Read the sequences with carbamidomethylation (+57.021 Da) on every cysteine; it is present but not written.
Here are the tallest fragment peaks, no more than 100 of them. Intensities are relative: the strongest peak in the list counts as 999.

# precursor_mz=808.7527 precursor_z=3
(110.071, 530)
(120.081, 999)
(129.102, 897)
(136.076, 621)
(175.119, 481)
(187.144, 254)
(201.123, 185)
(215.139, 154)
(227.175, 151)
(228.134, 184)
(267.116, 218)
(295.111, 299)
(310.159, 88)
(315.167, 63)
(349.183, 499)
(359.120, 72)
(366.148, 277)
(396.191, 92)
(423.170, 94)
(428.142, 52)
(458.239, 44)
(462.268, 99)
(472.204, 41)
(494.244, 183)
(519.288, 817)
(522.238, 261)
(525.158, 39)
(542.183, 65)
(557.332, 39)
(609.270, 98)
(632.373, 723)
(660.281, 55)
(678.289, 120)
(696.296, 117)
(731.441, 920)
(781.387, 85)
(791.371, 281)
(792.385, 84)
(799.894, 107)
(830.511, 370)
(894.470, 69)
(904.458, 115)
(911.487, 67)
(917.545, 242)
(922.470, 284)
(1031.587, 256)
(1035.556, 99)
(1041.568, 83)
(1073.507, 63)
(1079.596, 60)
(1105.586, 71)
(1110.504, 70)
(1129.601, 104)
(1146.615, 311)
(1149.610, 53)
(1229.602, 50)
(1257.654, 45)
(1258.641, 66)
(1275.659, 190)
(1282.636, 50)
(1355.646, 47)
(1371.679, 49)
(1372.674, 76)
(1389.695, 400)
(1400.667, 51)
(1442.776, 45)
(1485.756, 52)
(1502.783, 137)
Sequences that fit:
* M[+15.9949]FAGVSSIILNEDNSVVLGISSR, very strong
Modified residues: oxidation on M1
Elemental formula: C104H174N28O36S
Error: -0.1 ppm
Backbone bonds with an ion: 19 of 22
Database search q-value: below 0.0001
Observed mass: 2423.236 Da
Order not fixed by the main ion series: M1-F2
Peaks accounted for: 120.081 -> immonium F; 175.119 -> y1+; 201.123 -> internal SI; 227.175 -> internal II; 228.134 -> internal LN; 267.116 -> a2+; 295.111 -> b2+; 315.167 -> internal AGVS; 349.183 -> y3+; 359.120 -> internal NED; 366.148 -> b3+; 423.170 -> b4+; 458.239 -> b5-CH4SO+; 462.268 -> y4+; 472.204 -> internal LNED; 494.244 -> a5+; 519.288 -> y5+; 522.238 -> b5+; 609.270 -> b6+; 632.373 -> y6+; 678.289 -> b7-H2O+; 696.296 -> b7+; 731.441 -> y7+; 791.371 -> b8-H2O+; 830.511 -> y8+; 894.470 -> a9+; 904.458 -> b9-H2O+; 917.545 -> y9+; 922.470 -> b9+; 1031.587 -> y10+; 1035.556 -> b10+; 1146.615 -> y11+; 1257.654 -> y12-H2O+; 1275.659 -> y12+; 1371.679 -> y13-H2O+; 1372.674 -> y13-NH3+; 1389.695 -> y13+; 1485.756 -> y14-NH3+; 1502.783 -> y14+

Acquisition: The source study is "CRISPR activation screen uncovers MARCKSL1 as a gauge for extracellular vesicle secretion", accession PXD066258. The sample under study is from Homo sapiens. Proteolytic enzyme: trypsin. Ion dissociation was performed by HCD.